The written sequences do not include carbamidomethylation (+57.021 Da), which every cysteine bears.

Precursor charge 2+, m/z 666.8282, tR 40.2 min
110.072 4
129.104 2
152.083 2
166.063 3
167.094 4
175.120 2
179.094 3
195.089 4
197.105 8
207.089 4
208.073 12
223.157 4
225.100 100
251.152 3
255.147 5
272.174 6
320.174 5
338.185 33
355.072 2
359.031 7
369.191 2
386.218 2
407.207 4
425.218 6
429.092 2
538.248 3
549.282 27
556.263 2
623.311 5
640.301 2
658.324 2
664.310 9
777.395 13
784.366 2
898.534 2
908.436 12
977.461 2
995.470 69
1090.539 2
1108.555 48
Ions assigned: 175.120 -> y1 +R, 272.174 -> y2 +P, 386.218 -> y3 +N, 549.282 -> y4 +Y, 664.310 -> y5 +D, 777.395 -> y6 +L, 908.436 -> y7 +M, 995.470 -> y8 +S, 1108.555 -> y9 +I, 623.311 -> y10++ +H, 225.100 -> b2 +SH, 338.185 -> b3 +I, 425.218 -> b4 +S, 556.263 -> b5 +M, 784.366 -> b7 +LD, 255.147 -> y2-NH3, 369.191 -> y3-NH3, 977.461 -> y8-H2O, 1090.539 -> y9-H2O, 207.089 -> b2-H2O, 320.174 -> b3-H2O, 407.207 -> b4-H2O, 538.248 -> b5-H2O, 197.105 -> a2, 223.157 -> internal-HI-CO, 251.152 -> internal-HI, 110.072 -> Imm-H
Plausible peptides:
* SHISMLDYNPR 99%
Modifications: none
Formula: C57H89N17O18S
Theoretical neutral mass: 1331.6292 Da
Bond coverage: 10 of 10
From protein: Noelin-2 (OLFM2, O95897)
Protein positions: 415-425

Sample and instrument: Species of origin: Homo sapiens. The experiment used HCD for fragmentation.